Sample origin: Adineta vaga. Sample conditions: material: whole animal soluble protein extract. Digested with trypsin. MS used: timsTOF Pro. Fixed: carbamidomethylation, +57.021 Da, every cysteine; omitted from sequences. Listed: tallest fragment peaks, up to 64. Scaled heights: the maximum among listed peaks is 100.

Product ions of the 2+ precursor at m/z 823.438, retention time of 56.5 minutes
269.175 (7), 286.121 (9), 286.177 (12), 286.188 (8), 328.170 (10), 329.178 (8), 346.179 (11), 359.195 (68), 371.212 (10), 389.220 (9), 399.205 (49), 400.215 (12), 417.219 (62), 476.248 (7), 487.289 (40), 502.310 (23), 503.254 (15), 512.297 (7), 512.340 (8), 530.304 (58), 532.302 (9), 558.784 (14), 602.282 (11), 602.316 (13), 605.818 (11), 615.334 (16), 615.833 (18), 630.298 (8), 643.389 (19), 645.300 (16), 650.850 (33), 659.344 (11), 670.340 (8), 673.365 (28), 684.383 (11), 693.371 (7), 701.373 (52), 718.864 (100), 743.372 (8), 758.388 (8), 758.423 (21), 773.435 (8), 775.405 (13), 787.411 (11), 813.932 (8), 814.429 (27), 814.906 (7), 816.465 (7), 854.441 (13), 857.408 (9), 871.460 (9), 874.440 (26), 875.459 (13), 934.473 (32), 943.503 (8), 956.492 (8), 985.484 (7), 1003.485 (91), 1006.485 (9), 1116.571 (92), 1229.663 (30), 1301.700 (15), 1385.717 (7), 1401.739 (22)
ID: MLTAIIESNWKPDK (confidence 0.99)
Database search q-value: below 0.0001; Neutral mass: 1644.861 Da; Order taken from the database: M1-L2, P12-K14
Peak identities: 359.195 y(3), 487.289 y(4), 673.365 y(5), 787.411 y(6), 874.440 y(7), 1003.485 y(8), 1116.571 y(9), 558.784 y(9)²⁺, 1229.663 y(10), 615.334 y(10)²⁺, 650.850 y(11)²⁺, 1401.739 y(12), 701.373 y(12)²⁺, 346.179 b(3), 417.219 b(4), 530.304 b(5), 643.389 b(6), 857.408 y(7)-NH3, 985.484 y(8)-H2O, 328.170 b(3)-H2O, 399.205 b(4)-H2O, 512.297 b(5)-H2O, 956.492 b(9)-NH3, 389.220 a(4), 502.310 a(5), 814.429 prec-H2O²⁺, 814.906 prec-NH3²⁺, 286.177 internal-LTA, 615.833 y(10)²⁺ isotope